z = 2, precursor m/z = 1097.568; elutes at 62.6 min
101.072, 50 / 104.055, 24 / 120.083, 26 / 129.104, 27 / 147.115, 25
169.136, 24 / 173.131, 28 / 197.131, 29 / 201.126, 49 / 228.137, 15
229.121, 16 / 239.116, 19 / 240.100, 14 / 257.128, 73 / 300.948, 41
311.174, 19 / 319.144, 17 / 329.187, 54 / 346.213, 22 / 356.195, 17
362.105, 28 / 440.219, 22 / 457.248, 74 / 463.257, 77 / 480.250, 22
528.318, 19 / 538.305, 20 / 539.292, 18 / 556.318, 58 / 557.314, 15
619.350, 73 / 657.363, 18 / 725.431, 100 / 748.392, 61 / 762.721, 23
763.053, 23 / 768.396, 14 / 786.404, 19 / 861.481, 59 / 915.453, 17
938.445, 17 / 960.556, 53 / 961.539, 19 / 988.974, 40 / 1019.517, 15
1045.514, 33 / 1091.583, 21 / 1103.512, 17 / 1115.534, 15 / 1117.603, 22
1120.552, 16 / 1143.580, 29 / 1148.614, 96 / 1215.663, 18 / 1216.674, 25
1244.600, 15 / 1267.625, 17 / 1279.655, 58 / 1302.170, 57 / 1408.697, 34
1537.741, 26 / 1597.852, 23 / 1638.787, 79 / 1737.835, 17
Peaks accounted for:
1148.614	y11
1638.787	y15
463.257	y4
457.248	b4
257.128	int(QQ)
619.350	y6
748.392	y7
861.481	y8
1279.655	y12
556.318	b5
329.187	b3
960.556	y9
101.072	Q immonium
201.126	b2
988.974	y18-NH3^2
1408.697	y13
1045.514	y19-NH3^2
173.131	a2
129.104	y1-H2O
1537.741	y14
147.115	y1
104.055	M immonium
440.219	b4-NH3
1091.583	y10
538.305	b5-H2O
528.318	a5
311.174	b3-H2O
786.404	b7
539.292	b5-NH3
657.363	b6
356.195	int(QQV)
1103.512	b10
915.453	b8
228.137	int(QV)
768.396	b7-H2O
Candidates:
- SLQQVTEEMGMVIEGVNTTK 0.90
Modifications: none; Molecular formula: C91H156N24O34S2; Share of listed intensity explained: 66%; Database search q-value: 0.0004; Precursor neutral mass: 2193.121 Da; Order taken from the database: S1-L2, G15-V16, N17-T19

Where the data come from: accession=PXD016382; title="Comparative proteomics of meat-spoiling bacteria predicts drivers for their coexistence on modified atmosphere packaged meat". Sample details: material: bacterial cells; medium: meat simulation medium; time: exponential growth phase. The enzyme used for digestion was trypsin. The measurements used Q Exactive HF-X as the mass spectrometer and HCD for fragmentation.